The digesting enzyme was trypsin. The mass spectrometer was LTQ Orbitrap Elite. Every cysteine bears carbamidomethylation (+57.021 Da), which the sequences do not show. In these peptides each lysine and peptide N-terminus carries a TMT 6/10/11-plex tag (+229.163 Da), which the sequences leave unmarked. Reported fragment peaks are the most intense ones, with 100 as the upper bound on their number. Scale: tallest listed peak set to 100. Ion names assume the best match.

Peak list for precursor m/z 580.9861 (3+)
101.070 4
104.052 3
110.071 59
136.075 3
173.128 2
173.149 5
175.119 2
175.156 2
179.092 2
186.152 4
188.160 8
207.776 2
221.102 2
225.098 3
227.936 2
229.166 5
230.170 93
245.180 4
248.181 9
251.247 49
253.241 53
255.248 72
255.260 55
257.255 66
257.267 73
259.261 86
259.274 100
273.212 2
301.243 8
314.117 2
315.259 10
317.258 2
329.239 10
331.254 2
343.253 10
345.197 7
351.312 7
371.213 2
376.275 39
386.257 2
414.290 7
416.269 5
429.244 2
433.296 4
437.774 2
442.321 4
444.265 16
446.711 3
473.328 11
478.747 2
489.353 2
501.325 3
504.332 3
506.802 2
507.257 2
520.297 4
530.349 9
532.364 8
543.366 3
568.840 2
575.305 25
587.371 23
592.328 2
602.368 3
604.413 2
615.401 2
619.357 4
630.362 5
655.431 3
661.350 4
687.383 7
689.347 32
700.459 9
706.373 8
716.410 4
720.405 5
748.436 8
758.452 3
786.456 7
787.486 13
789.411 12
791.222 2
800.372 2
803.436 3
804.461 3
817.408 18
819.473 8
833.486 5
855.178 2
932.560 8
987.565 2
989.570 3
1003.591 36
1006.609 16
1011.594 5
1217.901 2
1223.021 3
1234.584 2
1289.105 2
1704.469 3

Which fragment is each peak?
376.275 is y1 +K; 473.328 is y2 +P; 530.349 is y3 +G; 587.371 is y4 +G; 700.459 is y5 +L; 787.486 is y6 +S; 345.197 is b1 +D; 444.265 is b2 +V; 575.305 is b3 +M; 689.347 is b4 +N; 817.408 is b5 +Q; 800.372 is b5-NH3; 416.269 is a2; 661.350 is a4; 789.411 is a5; 101.070 is Q immonium; 104.052 is M immonium; 110.071 is H immonium; 230.170 is whole tag

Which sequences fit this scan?
DVMNQHSLGGPK
Probability: 0.99
Not ruled out: none close

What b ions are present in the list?
b1, b2, b3, b4 and b5.